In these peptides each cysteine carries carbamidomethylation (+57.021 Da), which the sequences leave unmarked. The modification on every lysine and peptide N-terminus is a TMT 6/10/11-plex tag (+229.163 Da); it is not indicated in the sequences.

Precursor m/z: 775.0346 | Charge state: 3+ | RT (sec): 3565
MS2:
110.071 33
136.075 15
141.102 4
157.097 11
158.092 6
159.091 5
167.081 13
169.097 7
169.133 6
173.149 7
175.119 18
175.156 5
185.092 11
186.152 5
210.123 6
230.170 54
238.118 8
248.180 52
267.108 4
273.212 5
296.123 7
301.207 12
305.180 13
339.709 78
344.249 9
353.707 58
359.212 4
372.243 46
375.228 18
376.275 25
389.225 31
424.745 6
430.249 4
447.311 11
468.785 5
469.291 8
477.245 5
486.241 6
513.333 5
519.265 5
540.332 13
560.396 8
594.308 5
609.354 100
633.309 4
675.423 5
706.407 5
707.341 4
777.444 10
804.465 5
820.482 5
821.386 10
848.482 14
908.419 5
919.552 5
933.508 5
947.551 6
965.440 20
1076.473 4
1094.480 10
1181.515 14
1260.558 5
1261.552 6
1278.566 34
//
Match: AAPAS(ph)PAAVPSEGSGGSTTGWR - confident, 99%
Formula: C93[13C]4H153N27[15N]O36P
Monoisotopic mass: 2322.0844 Da
Precursor mass error: -1.1 ppm
Matched intensity: 50%
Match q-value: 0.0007
Termini: one end was not made by the enzyme
Assignments:
141.102  internal-AP-CO
157.097  internal-PS-CO
158.092  y1-NH3
159.091  immonium W
167.081  internal-PS-H2O
169.097  internal-AP
175.119  y1
185.092  internal-PS
230.170  intact tag
273.212  a1
301.207  b1
344.249  a2
372.243  b2
469.291  b3
519.265  y4
540.332  b4
609.354  b5-H3PO4
706.407  b6-H3PO4
777.444  b7-H3PO4
821.386  y8
848.482  b8-H3PO4
908.419  y9
947.551  b9-H3PO4
965.440  y10
1076.473  y11-H2O
1094.480  y11
1181.515  y12
1260.558  y13-H2O
1261.552  y13-H2O+i
1278.566  y13

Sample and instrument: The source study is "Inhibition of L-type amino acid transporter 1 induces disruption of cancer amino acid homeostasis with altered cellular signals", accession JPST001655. The sample analysed here came from Homo sapiens. Sample conditions: material: biliary tract cancer cells; strain: KKU-100; time: 15 min; extract: Fe(III)-IMAC phosphopeptide enrichment. Digestion: trypsin. Instrument | Q Exactive.